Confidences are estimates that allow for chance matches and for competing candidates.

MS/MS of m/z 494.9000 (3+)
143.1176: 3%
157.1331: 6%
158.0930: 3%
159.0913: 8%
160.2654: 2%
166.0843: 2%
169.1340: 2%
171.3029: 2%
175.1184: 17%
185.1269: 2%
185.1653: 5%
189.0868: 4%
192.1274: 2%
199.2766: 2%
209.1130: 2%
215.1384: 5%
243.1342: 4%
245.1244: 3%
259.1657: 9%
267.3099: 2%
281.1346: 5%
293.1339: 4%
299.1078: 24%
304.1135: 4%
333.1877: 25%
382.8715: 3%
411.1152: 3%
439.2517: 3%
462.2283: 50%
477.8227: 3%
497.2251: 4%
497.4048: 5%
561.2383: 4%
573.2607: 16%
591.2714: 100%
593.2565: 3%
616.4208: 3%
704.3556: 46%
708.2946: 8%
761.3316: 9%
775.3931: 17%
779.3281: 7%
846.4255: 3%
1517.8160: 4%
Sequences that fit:
1. TSDFWAALEEASR | 0.99
Modified residues: none | Elemental formula: C65H95N17O23 | Calculated monoisotopic mass: 1481.6787 Da | Precursor mass error: -0.3 ppm | Explained intensity: 77% | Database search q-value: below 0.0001 | Protein match: Glutamyl aminopeptidase (ENPEP, Q07075) | Protein positions: 516-528 | Taxon: Homo sapiens | Stretches of unproven order: T1-S2, F4-W5, A11-S12
Peak labels: 175.1184 [y1], 333.1877 [y3], 462.2283 [y4], 591.2714 [y5], 704.3556 [y6], 775.3931 [y7], 846.4255 [y8], 189.0868 [b2], 304.1135 [b3], 708.2946 [b6], 779.3281 [b7], 158.0930 [y1-NH3], 245.1244 [y2-NH3], 573.2607 [y5-H2O], 761.3316 [b7-H2O], 157.1331 [internal AL-CO], 185.1269 [internal AL], 215.1384 [internal LE-CO], 243.1342 [internal LE], 159.0913 [immonium W]

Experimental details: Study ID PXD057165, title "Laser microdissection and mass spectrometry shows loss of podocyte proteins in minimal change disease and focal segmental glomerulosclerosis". Sample origin: Homo sapiens. Experimental condition: material: kidney glomeruli (laser-microdissected, FFPE biopsy); clinical group: membranous nephropathy. Proteolysis: trypsin. Tandem mass spectra were obtained on Q Exactive.